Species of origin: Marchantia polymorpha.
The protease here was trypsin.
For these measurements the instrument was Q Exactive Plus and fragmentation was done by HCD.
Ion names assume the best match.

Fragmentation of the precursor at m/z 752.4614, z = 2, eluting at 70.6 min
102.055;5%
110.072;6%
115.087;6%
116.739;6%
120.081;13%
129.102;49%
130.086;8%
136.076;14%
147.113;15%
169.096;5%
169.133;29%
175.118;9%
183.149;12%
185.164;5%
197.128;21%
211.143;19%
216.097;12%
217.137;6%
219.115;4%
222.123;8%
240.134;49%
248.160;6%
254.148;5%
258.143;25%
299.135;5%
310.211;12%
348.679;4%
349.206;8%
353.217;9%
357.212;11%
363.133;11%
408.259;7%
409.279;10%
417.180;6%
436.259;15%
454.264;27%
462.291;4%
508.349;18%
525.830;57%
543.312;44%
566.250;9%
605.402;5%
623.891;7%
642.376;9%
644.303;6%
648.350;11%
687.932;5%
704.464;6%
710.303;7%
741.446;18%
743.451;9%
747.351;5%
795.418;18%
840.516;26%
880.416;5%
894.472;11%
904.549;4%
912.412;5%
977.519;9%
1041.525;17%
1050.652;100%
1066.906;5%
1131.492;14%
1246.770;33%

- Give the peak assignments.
  147.113  y1
543.312  y5
642.376  y6
741.446  y7
840.516  y8
1050.652  y10
525.830  y10++
1246.770  y12
623.891  y12++
687.932  y13++
258.143  b2
454.264  b4
129.102  y1-H2O
130.086  y1-NH3
357.212  y3-H2O
240.134  b2-H2O
436.259  b4-H2O
102.055  a1
743.451  precursor-H2O++
169.096  int PA
169.133  int PV-CO
183.149  int PI-CO
197.128  int PV
211.143  int PI
310.211  int VPI
409.279  int VPIV
508.349  int PIVVV
605.402  int PVPIVV

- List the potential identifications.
  EKPVPIVVVPAVEK, 99%
Probably co-isolated: TNM[+15.9949]VM[+15.9949]VFGEITTK, 2+, precursor 751.87. Ions: b2 216.097, y2 248.160, y3 349.206, b3 363.133, y4 462.291, y6 648.350, y7 795.418, y9 1041.525